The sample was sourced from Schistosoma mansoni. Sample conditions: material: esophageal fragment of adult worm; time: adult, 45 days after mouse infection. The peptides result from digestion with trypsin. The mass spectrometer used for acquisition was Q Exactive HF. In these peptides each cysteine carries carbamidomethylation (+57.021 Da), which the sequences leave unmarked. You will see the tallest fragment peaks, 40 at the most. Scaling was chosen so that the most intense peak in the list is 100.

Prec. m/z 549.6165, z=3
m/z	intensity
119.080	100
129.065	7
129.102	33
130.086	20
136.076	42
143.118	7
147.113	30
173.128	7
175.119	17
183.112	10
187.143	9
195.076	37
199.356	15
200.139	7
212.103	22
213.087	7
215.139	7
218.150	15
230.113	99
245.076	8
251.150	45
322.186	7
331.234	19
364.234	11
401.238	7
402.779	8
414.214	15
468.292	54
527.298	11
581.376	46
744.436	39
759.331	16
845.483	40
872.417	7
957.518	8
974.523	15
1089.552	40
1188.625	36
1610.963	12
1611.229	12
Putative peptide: TQTQVDETYLHLAK, 0.99
PTMs: none; Elemental formula: C72H115N19O25; Calculated mass: 1645.8312 Da; Precursor error: -2.1 ppm; Intensity explained: 70%; Bonds covered: 11 of 13; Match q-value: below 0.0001; Organism: Schistosoma mansoni; Neutral mass: 1645.828 Da; Residues the ladder does not order: T1-Q2, T3-Q4
Matched peaks:
* 129.102 = y1-H2O+
* 130.086 = y1-NH3+
* 136.076 = immonium Y
* 147.113 = y1+
* 200.139 = y2-H2O+
* 212.103 = b2-H2O+
* 213.087 = b2-NH3+
* 218.150 = y2+
* 230.113 = b2+
* 245.076 = int DE
* 251.150 = int LH
* 322.186 = int HLA
* 331.234 = y3+
* 364.234 = int LHL
* 414.214 = int YLH
* 468.292 = y4+
* 527.298 = int YLHL
* 581.376 = y5+
* 744.436 = y6+
* 845.483 = y7+
* 974.523 = y8+
* 1089.552 = y9+
* 1188.625 = y10+